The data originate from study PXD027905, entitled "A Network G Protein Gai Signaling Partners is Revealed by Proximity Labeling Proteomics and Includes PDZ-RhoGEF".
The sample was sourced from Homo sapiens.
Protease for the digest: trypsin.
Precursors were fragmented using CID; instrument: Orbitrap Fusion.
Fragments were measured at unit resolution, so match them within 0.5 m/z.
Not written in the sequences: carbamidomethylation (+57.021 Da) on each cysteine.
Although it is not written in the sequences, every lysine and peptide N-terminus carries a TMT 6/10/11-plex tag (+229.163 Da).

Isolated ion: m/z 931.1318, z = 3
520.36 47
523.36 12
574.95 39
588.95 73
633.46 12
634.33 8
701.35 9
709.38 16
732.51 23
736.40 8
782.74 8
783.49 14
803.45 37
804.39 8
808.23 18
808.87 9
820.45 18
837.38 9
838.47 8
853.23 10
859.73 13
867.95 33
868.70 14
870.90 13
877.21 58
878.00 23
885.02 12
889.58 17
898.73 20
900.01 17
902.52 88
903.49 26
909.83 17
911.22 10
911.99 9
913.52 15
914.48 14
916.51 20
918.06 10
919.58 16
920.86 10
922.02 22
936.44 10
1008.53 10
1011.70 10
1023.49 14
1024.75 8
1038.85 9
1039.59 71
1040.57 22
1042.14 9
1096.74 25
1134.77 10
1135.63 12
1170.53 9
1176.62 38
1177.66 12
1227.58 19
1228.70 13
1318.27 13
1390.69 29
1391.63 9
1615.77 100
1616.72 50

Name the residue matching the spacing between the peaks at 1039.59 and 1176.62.
Here the gap is 137.03, a match for histidine (H) with its residue mass of 137.06.

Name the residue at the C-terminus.
It is arginine (R).

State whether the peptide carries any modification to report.
Negative.

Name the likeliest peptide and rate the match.
SSQTVAVHHPQYGFSVQGEYQGR
Confidence: very high, 99%

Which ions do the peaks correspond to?
1615.77 → y14
902.52 → b7
588.95 → b9^2+
1039.59 → b8
877.21 → y15^2+
1616.72 → y14 M+1
520.36 → b8^2+
1176.62 → b9
803.45 → b6
867.95 → y15-H2O^2+
1390.69 → y12
903.49 → b7 M+1
732.51 → b5
1040.57 → b8 M+1
1227.58 → y11
709.38 → y6
1023.49 → y9
1228.70 → y11 M+1
885.02 → b14^2+
633.46 → b4
523.36 → y4
1177.66 → b9 M+1
936.44 → y8
837.38 → y7
1391.63 → y12 M+1
701.35 → b11^2+
1042.14 → b17^2+
1170.53 → y10
808.87 → y14^2+
804.39 → b6 M+1